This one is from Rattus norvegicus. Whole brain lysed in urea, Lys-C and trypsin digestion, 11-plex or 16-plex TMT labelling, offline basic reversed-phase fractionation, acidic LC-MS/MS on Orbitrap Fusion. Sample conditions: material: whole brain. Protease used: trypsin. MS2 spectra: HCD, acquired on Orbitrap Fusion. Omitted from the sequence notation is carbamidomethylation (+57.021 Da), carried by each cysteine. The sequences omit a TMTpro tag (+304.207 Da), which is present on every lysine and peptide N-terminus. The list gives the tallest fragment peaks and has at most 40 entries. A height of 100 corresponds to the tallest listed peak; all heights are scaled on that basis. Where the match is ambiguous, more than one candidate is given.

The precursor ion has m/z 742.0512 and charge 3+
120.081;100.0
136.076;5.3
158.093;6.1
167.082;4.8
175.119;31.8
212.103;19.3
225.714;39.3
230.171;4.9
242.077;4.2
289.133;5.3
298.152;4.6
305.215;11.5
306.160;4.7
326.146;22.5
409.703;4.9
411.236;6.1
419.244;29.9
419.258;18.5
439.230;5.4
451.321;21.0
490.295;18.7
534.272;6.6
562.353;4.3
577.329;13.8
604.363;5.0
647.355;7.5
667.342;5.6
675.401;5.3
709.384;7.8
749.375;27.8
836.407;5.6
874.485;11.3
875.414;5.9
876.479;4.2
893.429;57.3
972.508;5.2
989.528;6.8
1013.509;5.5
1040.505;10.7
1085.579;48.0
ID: NASGDSGFVPNNILDIMR (confidence 0.99)
PTMs: only the fixed ones
Formula: C89[13C]7H155N25[15N]2O31S
Matched intensity: 77%
Backbone bonds with an ion: 14 of 17
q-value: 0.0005
Neutral mass: 2223.132 Da
Peak annotations: 120.081 = F immonium | 893.429 = b7 | 1085.579 = y9 | 175.119 = y1 | 419.244 = y3 | 749.375 = b5 | 326.146 = int. PNN | 212.103 = int. PN | 490.295 = b2 | 419.258 = b1 | 577.329 = b3 | 305.215 = cleaved tag | 874.485 = y7 | 1040.505 = b8 | 647.355 = y5 | 534.272 = y4 | 158.093 = y1-NH3 | 875.414 = b7-H2O | 836.407 = b6 | 667.342 = int. PNNILD | 439.230 = int. PNNI | 289.133 = y2-NH3 | 306.160 = y2